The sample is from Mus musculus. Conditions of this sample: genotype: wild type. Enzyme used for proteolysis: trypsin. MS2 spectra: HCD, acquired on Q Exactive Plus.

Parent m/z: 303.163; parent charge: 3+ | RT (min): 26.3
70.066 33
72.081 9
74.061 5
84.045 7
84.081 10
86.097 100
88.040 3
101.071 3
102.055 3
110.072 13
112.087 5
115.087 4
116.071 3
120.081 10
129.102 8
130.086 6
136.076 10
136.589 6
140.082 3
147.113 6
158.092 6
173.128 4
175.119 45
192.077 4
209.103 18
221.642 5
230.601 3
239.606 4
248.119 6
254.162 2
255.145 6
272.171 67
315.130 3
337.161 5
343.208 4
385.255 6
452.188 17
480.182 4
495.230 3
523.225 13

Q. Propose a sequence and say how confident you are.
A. AHQDALPR
Posterior probability: 99%
Lower-ranked matches: none

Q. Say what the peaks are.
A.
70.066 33 immonium P
72.081 9 unassigned
74.061 5 unassigned
84.045 7 immonium Q-17
84.081 10 unassigned
86.097 100 immonium L/I
88.040 3 immonium D
101.071 3 immonium Q
102.055 3 unassigned
110.072 13 immonium H
112.087 5 immonium R-17
115.087 4 unassigned
116.071 3 unassigned
120.081 10 unassigned
129.102 8 unassigned
130.086 6 unassigned
136.076 10 unassigned
136.589 6 y2(2+)
140.082 3 unassigned
147.113 6 unassigned
158.092 6 y1-17
173.128 4 unassigned
175.119 45 y1
192.077 4 unassigned
209.103 18 b2
221.642 5 unassigned
230.601 3 unassigned
239.606 4 unassigned
248.119 6 unassigned
254.162 2 y2-18
255.145 6 y2-17
272.171 67 y2
315.130 3 int(QDA)
337.161 5 b3
343.208 4 unassigned
385.255 6 y3
452.188 17 b4
480.182 4 unassigned
495.230 3 a5
523.225 13 b5

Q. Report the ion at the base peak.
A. Assignment for m/z 86.097: immonium L/I, i.e. the immonium ion of leucine or isoleucine.